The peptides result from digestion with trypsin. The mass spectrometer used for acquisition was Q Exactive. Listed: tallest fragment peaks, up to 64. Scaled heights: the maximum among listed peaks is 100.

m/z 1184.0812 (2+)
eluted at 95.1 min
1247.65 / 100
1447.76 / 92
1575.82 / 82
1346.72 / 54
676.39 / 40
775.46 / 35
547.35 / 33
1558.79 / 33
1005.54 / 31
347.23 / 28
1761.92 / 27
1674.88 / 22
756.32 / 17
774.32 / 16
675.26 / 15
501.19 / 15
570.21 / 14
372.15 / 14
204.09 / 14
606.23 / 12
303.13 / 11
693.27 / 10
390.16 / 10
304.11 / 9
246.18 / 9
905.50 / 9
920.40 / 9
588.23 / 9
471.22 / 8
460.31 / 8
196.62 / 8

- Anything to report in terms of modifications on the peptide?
  Nope.

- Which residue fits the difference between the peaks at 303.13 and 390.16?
  The gap amounts to 87.03; the matching residue is serine (S) at residue mass 87.03.

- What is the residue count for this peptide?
  23 amino acid residues.

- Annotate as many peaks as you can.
  246.18 = y2 +VK; 347.23 = y3 +T; 460.31 = y4 +L; 547.35 = y5 +S; 676.39 = y6 +E; 775.46 = y7 +V; 1005.54 = y9 +TE; 1247.65 = y11 +NQ; 1346.72 = y12 +V; 1447.76 = y13 +T; 1575.82 = y14 +Q; 1674.88 = y15 +V; 1761.92 = y16 +S; 303.13 = b4; 390.16 = b5 +S; 606.23 = b7 +SE; 693.27 = b8 +S; 920.40 = b10 +VQ; 1558.79 = y14-NH3; 372.15 = b5-H2O; 588.23 = b7-H2O; 675.26 = b8-H2O; 774.32 = b9-H2O; 304.11 = int SSE

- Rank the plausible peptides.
  SSGASSESVQTVNQTEVESLTVK (99%)

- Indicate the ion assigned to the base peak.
  That peak, m/z 1247.65, is y11: the last 11 residues (NQTEVESLTVK), charge 1+.

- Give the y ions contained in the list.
  y2, y3, y4, y5, y6, y7, y9, y11, y12, y13, y14, y15 and y16.

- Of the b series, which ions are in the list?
  b4, b5, b7, b8 and b10.